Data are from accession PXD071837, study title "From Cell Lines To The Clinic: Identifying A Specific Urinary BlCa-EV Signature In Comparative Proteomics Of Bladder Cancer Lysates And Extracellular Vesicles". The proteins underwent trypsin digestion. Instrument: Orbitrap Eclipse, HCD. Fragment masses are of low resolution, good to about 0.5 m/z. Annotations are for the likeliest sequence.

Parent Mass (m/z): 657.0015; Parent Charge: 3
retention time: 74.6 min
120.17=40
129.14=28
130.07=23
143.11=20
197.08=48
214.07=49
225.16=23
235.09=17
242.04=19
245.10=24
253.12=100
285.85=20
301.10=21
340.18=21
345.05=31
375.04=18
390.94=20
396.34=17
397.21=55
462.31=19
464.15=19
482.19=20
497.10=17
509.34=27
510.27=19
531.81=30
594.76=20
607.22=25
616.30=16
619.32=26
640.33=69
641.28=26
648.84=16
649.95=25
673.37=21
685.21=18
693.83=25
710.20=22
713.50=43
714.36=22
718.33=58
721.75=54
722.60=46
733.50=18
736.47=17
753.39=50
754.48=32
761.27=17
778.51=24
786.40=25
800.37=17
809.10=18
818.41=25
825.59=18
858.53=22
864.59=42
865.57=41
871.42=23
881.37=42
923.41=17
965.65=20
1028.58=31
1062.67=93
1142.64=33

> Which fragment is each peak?
120.17 -> Imm-F, 129.14 -> y1-H2O, 214.07 -> a2, 225.16 -> b2-NH3, 242.04 -> b2, 340.18 -> b3-NH3, 397.21 -> b4-NH3, 462.31 -> b10-H2O²⁺, 509.34 -> b5-H2O or y4-NH3, 640.33 -> y5, 641.28 -> y5 isotope, 649.95 -> y11²⁺, 693.83 -> y12²⁺, 721.75 -> y13²⁺, 753.39 -> y6, 778.51 -> y14²⁺, 864.59 -> y16²⁺, 881.37 -> y7, 1028.58 -> y8, 1142.64 -> y9

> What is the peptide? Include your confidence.
- QIDGIGSGVNFQLNNQHK (confidence 0.99)

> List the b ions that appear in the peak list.
b2.